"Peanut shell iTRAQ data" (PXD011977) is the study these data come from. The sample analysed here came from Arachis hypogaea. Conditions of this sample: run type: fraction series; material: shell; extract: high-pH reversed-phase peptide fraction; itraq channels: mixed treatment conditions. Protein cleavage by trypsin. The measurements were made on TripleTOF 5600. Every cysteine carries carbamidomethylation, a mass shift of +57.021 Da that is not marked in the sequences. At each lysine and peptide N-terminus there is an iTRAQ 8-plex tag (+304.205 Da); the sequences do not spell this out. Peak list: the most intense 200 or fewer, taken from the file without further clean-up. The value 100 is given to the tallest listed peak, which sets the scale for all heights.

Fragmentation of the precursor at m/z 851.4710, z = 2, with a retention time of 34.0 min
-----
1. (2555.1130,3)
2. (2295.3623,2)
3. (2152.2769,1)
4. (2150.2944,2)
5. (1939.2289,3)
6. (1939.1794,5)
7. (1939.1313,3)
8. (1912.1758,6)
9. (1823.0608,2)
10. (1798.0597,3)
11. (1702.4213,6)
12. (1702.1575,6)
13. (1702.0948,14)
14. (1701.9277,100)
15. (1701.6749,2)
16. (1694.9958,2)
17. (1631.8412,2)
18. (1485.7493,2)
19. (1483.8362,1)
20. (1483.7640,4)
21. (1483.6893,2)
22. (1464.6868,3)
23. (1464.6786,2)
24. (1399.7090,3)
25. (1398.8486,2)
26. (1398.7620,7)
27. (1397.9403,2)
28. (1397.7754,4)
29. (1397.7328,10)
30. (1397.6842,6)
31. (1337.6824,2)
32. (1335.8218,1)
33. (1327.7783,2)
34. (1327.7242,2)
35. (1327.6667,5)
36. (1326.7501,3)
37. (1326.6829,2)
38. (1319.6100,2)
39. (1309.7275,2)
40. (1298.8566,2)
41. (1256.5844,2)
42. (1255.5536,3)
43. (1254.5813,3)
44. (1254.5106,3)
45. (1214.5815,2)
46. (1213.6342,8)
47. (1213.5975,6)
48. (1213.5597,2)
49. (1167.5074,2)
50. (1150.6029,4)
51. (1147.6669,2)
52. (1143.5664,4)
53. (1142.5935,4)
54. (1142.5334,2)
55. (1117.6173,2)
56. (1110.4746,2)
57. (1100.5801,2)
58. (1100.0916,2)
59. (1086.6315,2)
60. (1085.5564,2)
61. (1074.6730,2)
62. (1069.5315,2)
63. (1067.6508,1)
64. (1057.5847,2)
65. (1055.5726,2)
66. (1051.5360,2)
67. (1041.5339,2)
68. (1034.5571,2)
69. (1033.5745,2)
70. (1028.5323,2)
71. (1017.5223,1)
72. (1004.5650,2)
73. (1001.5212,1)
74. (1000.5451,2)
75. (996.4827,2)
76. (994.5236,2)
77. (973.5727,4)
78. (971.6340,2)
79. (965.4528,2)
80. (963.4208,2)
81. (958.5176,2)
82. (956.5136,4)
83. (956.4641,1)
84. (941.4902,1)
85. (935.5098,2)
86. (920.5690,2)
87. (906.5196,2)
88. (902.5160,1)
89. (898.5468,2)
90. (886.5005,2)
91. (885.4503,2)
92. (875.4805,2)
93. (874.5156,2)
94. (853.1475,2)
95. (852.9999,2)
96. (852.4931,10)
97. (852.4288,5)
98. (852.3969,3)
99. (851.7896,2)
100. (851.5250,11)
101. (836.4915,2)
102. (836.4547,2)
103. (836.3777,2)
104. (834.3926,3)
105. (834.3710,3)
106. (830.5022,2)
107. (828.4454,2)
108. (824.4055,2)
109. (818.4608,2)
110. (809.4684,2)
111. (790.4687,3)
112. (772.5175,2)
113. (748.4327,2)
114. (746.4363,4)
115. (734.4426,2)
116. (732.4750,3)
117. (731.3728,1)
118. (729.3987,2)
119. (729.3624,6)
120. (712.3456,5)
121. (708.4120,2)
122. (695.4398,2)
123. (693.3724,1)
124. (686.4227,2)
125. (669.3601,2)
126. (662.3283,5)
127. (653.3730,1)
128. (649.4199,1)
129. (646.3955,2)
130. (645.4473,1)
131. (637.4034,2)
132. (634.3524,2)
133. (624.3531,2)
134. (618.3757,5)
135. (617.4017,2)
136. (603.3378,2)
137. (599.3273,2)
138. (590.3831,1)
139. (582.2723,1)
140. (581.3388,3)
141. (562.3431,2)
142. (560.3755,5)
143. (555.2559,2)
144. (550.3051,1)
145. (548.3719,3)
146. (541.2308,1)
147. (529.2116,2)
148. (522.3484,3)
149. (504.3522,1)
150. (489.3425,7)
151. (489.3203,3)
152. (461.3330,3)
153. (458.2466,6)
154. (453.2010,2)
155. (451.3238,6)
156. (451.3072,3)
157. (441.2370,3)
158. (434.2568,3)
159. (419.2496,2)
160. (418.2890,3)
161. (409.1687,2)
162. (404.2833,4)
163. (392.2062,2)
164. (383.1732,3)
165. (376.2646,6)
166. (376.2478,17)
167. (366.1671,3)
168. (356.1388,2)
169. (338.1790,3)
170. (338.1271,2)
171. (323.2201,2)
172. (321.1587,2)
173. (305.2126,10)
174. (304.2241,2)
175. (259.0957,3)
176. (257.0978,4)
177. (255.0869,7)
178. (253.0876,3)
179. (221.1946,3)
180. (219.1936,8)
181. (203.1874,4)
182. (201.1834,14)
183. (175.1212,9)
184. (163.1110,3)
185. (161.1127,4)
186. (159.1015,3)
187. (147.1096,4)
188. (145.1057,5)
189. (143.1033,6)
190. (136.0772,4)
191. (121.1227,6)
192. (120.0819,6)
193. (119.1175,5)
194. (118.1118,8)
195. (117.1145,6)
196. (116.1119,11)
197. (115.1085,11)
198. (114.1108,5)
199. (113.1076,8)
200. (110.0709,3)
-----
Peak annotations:
  175.1212 y1 +R
  338.1790 y2 +Y
  729.3624 y5 +PFF
  828.4454 y6 +V
  885.4503 y7 +G
  956.5136 y8 +A
  1085.5564 y9 +E
  1213.5975 y11 +AG
  1326.6829 y12 +I
  376.2478 b1 +A
  489.3425 b2 +I
  560.3755 b3 +A
  617.4017 b4 +G
  746.4363 b5 +E
  973.5727 b8 +AGV
  321.1587 y2-NH3
  712.3456 y5-NH3
  461.3330 a2
  1701.9277 parent
  136.0772 imm(Y)
  305.2126 tag ion
  113.1076 tag reporter
  114.1108 tag reporter
  115.1085 tag reporter
  116.1119 tag reporter
  117.1145 tag reporter
  118.1118 tag reporter
  119.1175 tag reporter
  121.1227 tag reporter
Call: AIAGEAGVPFFYR
Conf.: almost certain
Chemical formula: C74[13C]7H120N19[15N]O20 | Theoretical neutral mass: 1700.9193 Da | Neutral mass: 1700.927 Da | Order taken from the database: P9-F11